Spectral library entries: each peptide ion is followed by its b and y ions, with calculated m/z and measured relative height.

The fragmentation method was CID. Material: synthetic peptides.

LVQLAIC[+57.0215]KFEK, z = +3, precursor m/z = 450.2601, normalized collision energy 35
568.810;100% <y9^2>,
213.160;12% <b2>,
618.344;12% <y10^2>,
504.781;8% <y8^2>,
341.218;3% <b3>,
412.720;3% <y6^2>,
423.224;2% <y3>,
638.424;1% <b6>,
711.349;1% <y5>,
356.178;1% <y5^2>,
551.319;1% <y4>,
525.340;1% <b5>,
147.113;1% <y1>,
895.471;1% <y7>,
537.312;1% <b9^2>,
824.433;1% <y6>,
454.302;1% <b4>,
276.155;1% <y2>,
276.163;1% <y4^2>,
463.778;1% <b8^2>,
212.116;1% <y3^2>,
1073.618;1% <b9>,
1008.555;1% <y8>,
798.454;1% <b7>,
926.549;1% <b8>

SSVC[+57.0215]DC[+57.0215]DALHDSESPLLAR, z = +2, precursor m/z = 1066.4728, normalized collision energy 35
1124.569;100% <y10>,
987.511;61% <y9>,
872.484;61% <y8>,
1308.691;38% <y12>,
656.409;36% <y6>,
1260.462;33% <b11>,
1237.654;30% <y11>,
1145.435;26% <b10>,
792.378;21% <y14^2>,
569.377;21% <y5>,
1476.537;20% <b13>,
929.907;18% <y16^2>,
1563.569;12% <b14>,
1583.748;10% <y14>,
1423.718;9% <y13>,
849.891;9% <y15^2>,
1957.827;7% <b18>,
1957.874;7% <y17>,
1008.376;6% <b9>,
824.255;6% <b7>,
785.452;6% <y7>,
1886.790;6% <b17>,
1347.494;5% <b12>,
895.292;5% <b8>,
979.417;5% <b18^2>,
979.441;5% <y17^2>,
549.197;4% <b5>,
1698.775;4% <y15>,
1773.705;4% <b16>,
943.898;3% <b17^2>,
654.849;2% <y12^2>,
359.240;2% <y3>,
712.362;2% <y13^2>,
1858.806;2% <y16>,
709.228;2% <b6>,
562.788;2% <y10^2>,
434.170;1% <b4>,
472.324;1% <y4>,
619.330;1% <y11^2>,
1660.621;1% <b15>,
674.251;1% <b12^2>,
738.772;1% <b13^2>,
494.259;1% <y9^2>,
887.356;1% <b16^2>,
573.221;1% <b10^2>

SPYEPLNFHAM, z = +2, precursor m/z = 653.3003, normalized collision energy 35
829.403;100% <y7>,
477.198;37% <b4>,
578.775;23% <b10^2>,
543.256;20% <b9^2>,
609.784;15% <y10^2>,
415.205;15% <y7^2>,
958.445;13% <y8>,
348.155;12% <b3>,
310.136;11% <y5^2>,
1121.508;10% <y9>,
221.095;9% <y2>,
619.266;7% <y5>,
505.223;5% <y4>,
561.258;4% <y9^2>,
574.251;4% <b5>,
948.446;4% <b8>,
358.154;4% <y3>,
732.350;3% <y6>,
687.335;2% <b6>,
801.378;2% <b7>,
1085.505;2% <b9>,
185.092;1% <b2>,
1156.542;1% <b10>,
366.679;1% <y6^2>,
1218.561;1% <y10>

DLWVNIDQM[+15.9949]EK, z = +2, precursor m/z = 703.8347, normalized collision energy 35
893.403;100% <y7>,
589.779;79% <y9^2>,
666.276;67% <y5>,
992.472;51% <y8>,
415.198;47% <b3>,
741.393;36% <b6>,
514.266;34% <b4>,
779.360;21% <y6>,
628.309;11% <b5>,
551.249;10% <y4>,
423.191;10% <y3>,
1260.557;7% <b10>,
856.420;6% <b7>,
1178.551;6% <y9>,
984.479;6% <b8>,
1131.514;4% <b9>,
646.321;3% <y10^2>,
229.118;2% <b2>,
276.155;2% <y2>,
496.740;1% <y8^2>,
390.184;1% <y6^2>,
333.642;1% <y5^2>

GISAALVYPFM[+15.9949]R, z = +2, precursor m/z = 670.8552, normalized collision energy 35
729.339;100% <y5>,
566.276;71% <y4>,
612.372;56% <b7>,
775.435;43% <b8>,
828.407;39% <y6>,
513.303;19% <b6>,
941.491;17% <y7>,
400.219;7% <b5>,
1012.528;4% <y8>,
585.802;3% <y10^2>,
1166.591;2% <b11>,
469.223;2% <y3>,
872.488;1% <b9>,
542.286;1% <y9^2>,
642.344;1% <y11^2>,
1170.598;1% <y10>,
1083.566;1% <y9>,
322.154;1% <y2>,
1019.556;1% <b10>,
506.768;1% <y8^2>,
329.182;1% <b4>,
258.145;1% <b3>,
414.707;1% <y6^2>,
471.249;1% <y7^2>

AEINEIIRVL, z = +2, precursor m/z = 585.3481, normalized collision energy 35
470.267;100% <b8^2>,
519.801;81% <b9^2>,
387.271;59% <y3>,
939.526;35% <b8>,
500.355;30% <y4>,
783.425;27% <b7>,
485.308;20% <y8^2>,
613.440;17% <y5>,
856.525;17% <y7>,
670.341;15% <b6>,
557.257;12% <b5>,
231.170;12% <y2>,
1038.594;9% <b9>,
742.482;8% <y6>,
969.609;7% <y8>,
201.087;5% <b2>,
314.171;5% <b3>,
428.214;3% <b4>,
428.766;1% <y7^2>,
549.830;1% <y9^2>,
1098.652;1% <y9>,
307.223;1% <y5^2>